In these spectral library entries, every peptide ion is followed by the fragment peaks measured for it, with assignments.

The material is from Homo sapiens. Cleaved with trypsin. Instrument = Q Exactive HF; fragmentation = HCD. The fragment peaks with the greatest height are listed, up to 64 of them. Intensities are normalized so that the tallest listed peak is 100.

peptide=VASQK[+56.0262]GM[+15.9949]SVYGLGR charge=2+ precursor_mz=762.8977
[105.067,7]
[110.072,11]
[129.103,18]
[140.107,90]
[143.118,18] (a2)
[157.134,12]
[171.113,32] (b2)
[175.119,25] (y1)
[199.181,7]
[216.099,19] (internal SQ)
[227.176,8]
[232.141,56] (y2)
[240.135,5] (b3-H2O)
[242.151,6] (internal K[+56.0262]G)
[257.162,6]
[258.147,6] (b3)
[276.168,16]
[296.162,6]
[303.239,7]
[313.187,9] (internal QK[+56.0262])
[326.245,6]
[332.195,12]
[345.224,11] (y3)
[368.195,9] (b4-H2O)
[382.210,6] (internal SQK[+56.0262]-H2O)
[400.220,20] (internal SQK[+56.0262])
[402.246,55] (y4)
[471.256,12] (internal ASQK[+56.0262])
[538.301,6]
[565.310,67] (y5)
[570.307,22]
[593.326,8]
[625.325,16] (y11-H2O 2+)
[634.331,6] (y11 2+)
[664.383,16] (y6)
[669.342,6]
[677.851,8] (y12 2+)
[709.441,11]
[718.391,5]
[725.387,7]
[745.393,7]
[751.411,41] (y7)
[753.897,13] (precursor-H2O 2+)
[773.391,21]
[834.451,13] (y8-CH4SO)
[885.479,5]
[891.470,79] (y9-CH4SO)
[893.488,6]
[898.445,14] (y8)
[941.550,6]
[955.469,100] (y9)
[961.472,9]
[1012.622,6]
[1053.517,14]
[1054.546,28]
[1075.592,36] (y10-CH4SO)
[1139.592,43] (y10)
[1192.647,9]
[1193.630,6]
[1203.652,6] (y11-CH4SO)
[1238.628,5]
[1248.658,9]
[1290.682,10] (y12-CH4SO)
[1354.681,9] (y12)
Confidence: very likely

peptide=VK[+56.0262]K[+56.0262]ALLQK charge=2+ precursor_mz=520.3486
[72.082,69] (imm V)
[84.045,8] (imm Q-NH3)
[84.082,60] (imm K-NH3)
[86.097,62] (imm L/I)
[98.061,7]
[101.072,10] (imm Q)
[110.072,32]
[120.081,5]
[127.087,6]
[129.103,40] (y1-H2O)
[130.086,11] (y1-NH3)
[136.076,16]
[140.107,100]
[147.113,25] (y1)
[157.134,10] (internal AL-CO)
[175.120,15]
[185.129,5] (internal AL)
[185.165,21]
[190.054,24]
[199.181,6]
[213.124,10]
[213.160,13]
[216.135,5]
[240.134,6]
[242.151,15] (internal LQ)
[256.166,7] (internal K[+56.0262]A)
[257.161,8] (y2-H2O)
[258.145,14] (y2-NH3)
[267.170,8] (b2-NH3)
[275.172,12] (y2)
[284.197,31] (b2)
[298.213,5] (internal ALL)
[299.061,5]
[319.098,7]
[360.200,7]
[364.259,5]
[369.250,25] (internal K[+56.0262]K[+56.0262])
[388.257,16] (y3)
[397.244,5]
[440.287,6] (internal K[+56.0262]K[+56.0262]A)
[464.229,8]
[468.325,13]
[470.815,35] (y7 2+)
[475.226,6]
[482.335,8] (internal K[+56.0262]ALL)
[501.342,12] (y4)
[539.356,8] (b4)
[553.373,7] (internal K[+56.0262]K[+56.0262]AL)
[571.325,16]
[572.376,21] (y5)
[588.307,13]
[593.276,12]
[652.442,10] (b5)
[666.456,5]
[706.357,5]
[716.370,10]
[734.385,5]
[739.474,5] (y6-NH3)
[756.500,64] (y6)
[812.455,5]
[829.454,18]
[835.401,19]
[886.518,6]
[940.616,14] (y7)
Confidence: very likely